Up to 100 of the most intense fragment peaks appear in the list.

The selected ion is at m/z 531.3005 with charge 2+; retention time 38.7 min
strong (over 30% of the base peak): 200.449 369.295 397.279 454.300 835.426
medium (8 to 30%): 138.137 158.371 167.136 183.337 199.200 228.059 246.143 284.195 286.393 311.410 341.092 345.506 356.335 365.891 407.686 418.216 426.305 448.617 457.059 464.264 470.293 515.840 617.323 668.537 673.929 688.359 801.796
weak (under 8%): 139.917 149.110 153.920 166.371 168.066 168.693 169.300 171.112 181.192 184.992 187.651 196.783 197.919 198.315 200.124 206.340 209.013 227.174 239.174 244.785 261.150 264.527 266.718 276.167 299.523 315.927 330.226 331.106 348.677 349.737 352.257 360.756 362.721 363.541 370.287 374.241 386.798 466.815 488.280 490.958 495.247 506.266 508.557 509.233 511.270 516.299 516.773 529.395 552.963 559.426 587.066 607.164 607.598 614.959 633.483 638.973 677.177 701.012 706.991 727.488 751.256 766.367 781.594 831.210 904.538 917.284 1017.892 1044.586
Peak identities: 488.280 (y(4)+) | 617.323 (y(5)+ +E) | 835.426 (y(7)+ +FA) | 418.216 (y(7)++) | 227.174 (b(2)+ +LI) | 374.241 (b(3)+ +F) | 688.359 (b(6)+ +AEN)
Possible sequences:
1) LIFAENNIK, 0.90
PTMs: none
Formula: C49H80N12O14
Theoretical neutral mass: 1060.5917 Da
Mass error: -4.9 ppm
Bonds covered: 5 of 8
Residues the ladder does not order: N7-K9

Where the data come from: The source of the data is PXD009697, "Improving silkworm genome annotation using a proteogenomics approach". The analysed material came from Bombyx mori. Proteogenomic reannotation of the silkworm genome using about 9.8 million mass spectra pooled from earlier proteomics analyses of many silkworm tissues (silk glands, gonads, head, brain, endocrine glands, hemolymph, fat body, embryo) of domestic silkworm and posterior silk gland of wild silkworm. Spectra were searched to find new genes, splice variants and corrected gene models. The digest was prepared with trypsin. Spectrometer: LTQ Orbitrap.